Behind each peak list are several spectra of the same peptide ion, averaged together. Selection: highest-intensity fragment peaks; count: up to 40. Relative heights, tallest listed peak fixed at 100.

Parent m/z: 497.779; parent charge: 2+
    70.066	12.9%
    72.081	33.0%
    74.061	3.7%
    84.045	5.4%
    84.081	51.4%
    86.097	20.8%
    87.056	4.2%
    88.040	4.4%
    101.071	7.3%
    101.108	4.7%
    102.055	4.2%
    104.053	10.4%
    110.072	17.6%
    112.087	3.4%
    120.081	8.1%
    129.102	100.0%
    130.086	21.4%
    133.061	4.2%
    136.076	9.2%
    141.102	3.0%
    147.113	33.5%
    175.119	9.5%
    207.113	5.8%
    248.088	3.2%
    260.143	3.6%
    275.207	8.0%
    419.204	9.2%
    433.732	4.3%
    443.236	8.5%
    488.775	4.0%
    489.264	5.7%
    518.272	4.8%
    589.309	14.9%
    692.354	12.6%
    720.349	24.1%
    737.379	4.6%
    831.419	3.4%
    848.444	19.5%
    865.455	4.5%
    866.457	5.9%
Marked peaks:
ion	m/z
y1-H2O	129.102
immonium K-NH3	84.081
y1	147.113
immonium V	72.081
b6	720.349
y1-NH3	130.086
b7	848.444
b5	589.309
a6	692.354
immonium M	104.053
b3	419.204
immonium F	120.081
y2	275.207
precursor-NH3++	489.264
b4	518.272
immonium K	101.108
immonium D	88.040
precursor-H2O++	488.775
b7-NH3	831.419
immonium R-NH3	112.087
Candidate sequences:
1. RFDVAMKK [very strong, 99%]
Modifications: none; Molecular formula: C44H75N13O11S; Monoisotopic mass: 993.5430 Da; Intensity explained: 73%; Protein's organism: Escherichia coli

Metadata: The sample was sourced from Escherichia coli. Which fragmentation method? HCD.